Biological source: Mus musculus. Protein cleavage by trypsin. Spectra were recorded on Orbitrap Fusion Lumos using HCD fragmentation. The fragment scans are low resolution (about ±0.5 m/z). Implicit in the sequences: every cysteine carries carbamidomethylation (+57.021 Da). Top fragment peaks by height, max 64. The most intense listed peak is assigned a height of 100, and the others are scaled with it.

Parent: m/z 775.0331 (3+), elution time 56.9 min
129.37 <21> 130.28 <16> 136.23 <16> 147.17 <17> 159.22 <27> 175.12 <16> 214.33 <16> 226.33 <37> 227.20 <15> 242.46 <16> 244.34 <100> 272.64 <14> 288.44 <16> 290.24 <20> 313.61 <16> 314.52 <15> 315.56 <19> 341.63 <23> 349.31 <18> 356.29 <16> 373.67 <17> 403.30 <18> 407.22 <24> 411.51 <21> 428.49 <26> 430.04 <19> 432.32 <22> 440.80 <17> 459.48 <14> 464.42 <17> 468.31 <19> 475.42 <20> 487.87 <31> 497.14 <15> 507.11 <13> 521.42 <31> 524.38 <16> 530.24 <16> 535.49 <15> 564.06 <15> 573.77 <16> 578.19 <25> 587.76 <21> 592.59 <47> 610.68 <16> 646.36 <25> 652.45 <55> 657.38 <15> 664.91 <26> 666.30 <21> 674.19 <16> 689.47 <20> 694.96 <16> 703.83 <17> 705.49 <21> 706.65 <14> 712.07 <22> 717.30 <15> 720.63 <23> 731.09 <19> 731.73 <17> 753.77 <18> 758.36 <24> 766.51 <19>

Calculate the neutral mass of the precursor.
The m/z less the proton mass (1.00728), all multiplied by 3, is 2322.077 Da.

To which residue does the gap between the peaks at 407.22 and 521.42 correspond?
The gap comes to 114.20. The residue that fits is asparagine (N), residue mass 114.04.

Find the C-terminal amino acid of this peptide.
K (lysine).

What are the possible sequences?
- VNVGGHSYLLECCELANYPK [near certain]

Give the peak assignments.
147.17 -> y1+ +K; 244.34 -> y2+ +P; 407.22 -> y3+ +Y; 521.42 -> y4+ +N; 592.59 -> y5+ +A; 705.49 -> y6+ +L; 652.45 -> y16+++; 214.33 -> b2+ +VN; 464.42 -> b9++; 226.33 -> y2-H2O+; 136.23 -> Imm-Y

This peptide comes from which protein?
Potassium voltage-gated channel subfamily V member 2 (Kcnv2, Q8CFS6), residues 109 to 128.

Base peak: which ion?
You are looking at y2+ at m/z 244.34, which corresponds to the last 2 residues (PK), charge 1+.